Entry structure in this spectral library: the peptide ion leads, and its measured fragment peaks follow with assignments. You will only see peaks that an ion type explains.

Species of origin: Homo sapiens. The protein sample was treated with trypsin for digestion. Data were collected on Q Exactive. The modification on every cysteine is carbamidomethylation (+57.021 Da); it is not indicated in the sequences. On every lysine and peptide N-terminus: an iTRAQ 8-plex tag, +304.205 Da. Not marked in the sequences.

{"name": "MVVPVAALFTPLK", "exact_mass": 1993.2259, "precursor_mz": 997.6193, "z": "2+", "peakList": [[104.053, 6, "immonium M"], [268.166, 11, "internal-PVA"], [339.203, 10, "internal-PVAA"], [408.257, 13, "a1"], [436.250, 100, "b1"], [451.317, 52, "y1"], [507.324, 22, "a2"], [535.318, 97, "b2"], [564.401, 5, "y2"], [606.392, 13, "a3"], [634.387, 68, "b3"], [661.453, 47, "y3"], [762.501, 10, "y4"], [830.508, 6, "b5"], [972.581, 8, "b7"], [1360.854, 9, "y10"]]}
Assignment confidence: firm, 99%

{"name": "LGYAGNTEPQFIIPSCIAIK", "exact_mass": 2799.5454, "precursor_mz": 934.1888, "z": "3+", "peakList": [[101.071, 7, "immonium Q"], [102.055, 8, "immonium E"], [133.043, 9, "immonium C(cam)"], [136.076, 11, "immonium Y"], [327.111, 19, "internal-PSC-H2O"], [345.123, 18, "internal-PSC"], [373.187, 61, "internal-PQF"], [390.300, 7, "a1"], [418.293, 55, "b1"], [451.314, 91, "y1"], [458.207, 12, "internal-IPSC"], [475.315, 16, "b2"], [486.272, 17, "internal-PQFI"], [529.244, 17, "internal-PSCIA"], [564.399, 35, "y2"], [610.383, 8, "a3"], [635.436, 38, "y3"], [638.377, 24, "b3"], [642.327, 8, "internal-PSCIAI"], [709.416, 24, "b4"], [748.528, 10, "y4"], [766.438, 8, "b5"], [880.482, 19, "b6"], [908.552, 5, "y5"], [963.519, 9, "b7-H2O"], [981.528, 14, "b7"], [995.584, 6, "y6"], [1082.572, 7, "a8"], [1092.635, 66, "y7"], [1110.570, 100, "b8"], [1205.724, 7, "y8"], [1335.682, 8, "b10"]]}
Assignment confidence: firm, 99%

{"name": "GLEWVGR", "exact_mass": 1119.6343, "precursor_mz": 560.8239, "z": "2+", "peakList": [[102.055, 15, "immonium E"], [112.088, 19, "immonium R-NH3"], [158.092, 38, "y1-NH3"], [159.092, 98, "immonium W"], [175.119, 88, "y1"], [215.114, 27, "y2-NH3"], [232.140, 24, "y2"], [305.211, 18, "cleaved tag"], [314.182, 17, "y3-NH3"], [331.210, 20, "y3"], [362.231, 63, "b1"], [447.322, 23, "a2"], [475.316, 42, "b2"], [500.261, 5, "y4-NH3"], [517.289, 73, "y4"], [552.316, 4, "p-NH3++"], [576.365, 18, "a3"], [604.358, 100, "b3"], [628.320, 12, "y5-H2O"], [646.330, 19, "y5"], [759.414, 15, "y6"], [790.438, 36, "b4"]]}
Assignment confidence: firm, 99%

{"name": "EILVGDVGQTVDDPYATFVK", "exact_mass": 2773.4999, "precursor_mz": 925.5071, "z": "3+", "peakList": [[101.072, 12, "immonium Q"], [102.055, 18, "immonium E"], [136.076, 46, "immonium Y"], [305.209, 37, "cleaved tag"], [434.252, 44, "b1"], [451.315, 100, "y1"], [519.339, 9, "a2"], [547.337, 34, "b2"], [550.385, 32, "y2"], [660.422, 48, "b3"], [697.451, 14, "y3"], [759.489, 29, "b4"], [798.501, 23, "y4"], [869.532, 10, "y5"], [931.538, 52, "b6"], [1030.600, 22, "b7"], [1087.611, 9, "b8"], [1129.639, 13, "y7"]]}
Assignment confidence: firm, 99%

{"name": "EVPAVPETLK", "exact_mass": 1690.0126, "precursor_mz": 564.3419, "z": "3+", "peakList": [[102.055, 8, "immonium E"], [268.164, 4, "internal-VPA"], [305.209, 20, "cleaved tag"], [310.139, 16, "internal-PET-H2O"], [328.150, 18, "internal-PET"], [406.254, 6, "a1"], [434.252, 91, "b1"], [437.269, 8, "y5-H2O++"], [446.274, 8, "y5++"], [451.315, 79, "y1"], [505.327, 17, "a2"], [515.309, 5, "b2-H2O"], [533.321, 100, "b2"], [630.372, 12, "b3"], [665.447, 29, "y3"], [673.417, 18, "a4"], [701.410, 70, "b4"], [772.488, 9, "a5"], [776.473, 4, "y4-H2O"], [794.482, 8, "y4"], [800.481, 19, "b5"], [891.543, 18, "y5"]]}
Assignment confidence: firm, 99%